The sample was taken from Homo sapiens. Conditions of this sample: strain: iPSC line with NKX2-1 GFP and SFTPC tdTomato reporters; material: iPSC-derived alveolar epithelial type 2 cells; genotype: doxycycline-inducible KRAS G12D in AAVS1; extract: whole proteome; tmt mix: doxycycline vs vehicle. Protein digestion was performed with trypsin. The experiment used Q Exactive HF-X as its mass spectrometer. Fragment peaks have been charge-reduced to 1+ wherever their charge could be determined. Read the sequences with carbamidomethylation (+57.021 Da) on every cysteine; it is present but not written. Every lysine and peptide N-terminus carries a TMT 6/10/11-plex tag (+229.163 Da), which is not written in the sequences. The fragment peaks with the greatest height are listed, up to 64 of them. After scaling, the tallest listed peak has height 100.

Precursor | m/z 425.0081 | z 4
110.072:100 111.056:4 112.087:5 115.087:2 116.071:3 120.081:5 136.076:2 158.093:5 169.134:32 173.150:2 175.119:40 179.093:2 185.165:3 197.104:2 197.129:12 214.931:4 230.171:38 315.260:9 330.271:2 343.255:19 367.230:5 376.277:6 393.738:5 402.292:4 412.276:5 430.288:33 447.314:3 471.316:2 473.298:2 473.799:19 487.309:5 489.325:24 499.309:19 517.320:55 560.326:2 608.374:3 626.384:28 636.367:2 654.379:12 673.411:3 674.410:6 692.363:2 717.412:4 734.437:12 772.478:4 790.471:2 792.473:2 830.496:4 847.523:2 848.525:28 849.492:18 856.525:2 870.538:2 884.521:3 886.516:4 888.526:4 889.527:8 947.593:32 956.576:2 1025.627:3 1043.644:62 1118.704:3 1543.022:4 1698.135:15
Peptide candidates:
1. LSSHPVLSKDR [99%]
Modified residues: only the fixed ones
Chemical formula: C69[13C]8H131N19[15N]2O21
Theoretical neutral mass: 1696.0037 Da
Mass error: -0.3 ppm
Intensity explained: 73%
Cleavages seen: 8 of 10
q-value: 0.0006
Protein match: Sorting nexin-5 (SNX5, Q9Y5X3)
Neutral mass: 1696.003 Da
Order not shown by the fragments: S8-D10
Ions assigned: 175.119 -> y1; 734.437 -> y4; 847.523 -> y5; 473.799 -> y6++; 1043.644 -> y7; 343.255 -> b1; 430.288 -> b2; 517.320 -> b3; 654.379 -> b4; 158.093 -> y1-NH3; 717.412 -> y4-NH3; 830.496 -> y5-NH3; 1025.627 -> y7-H2O; 412.276 -> b2-H2O; 499.309 -> b3-H2O; 636.367 -> b4-H2O; 315.260 -> a1; 402.292 -> a2; 489.325 -> a3; 626.384 -> a4; 169.134 -> int. PV-CO; 197.129 -> int. PV; 560.326 -> int. SKD; 673.411 -> int. LSKD; 110.072 -> immonium H; 112.087 -> immonium R-NH3; 230.171 -> tag ion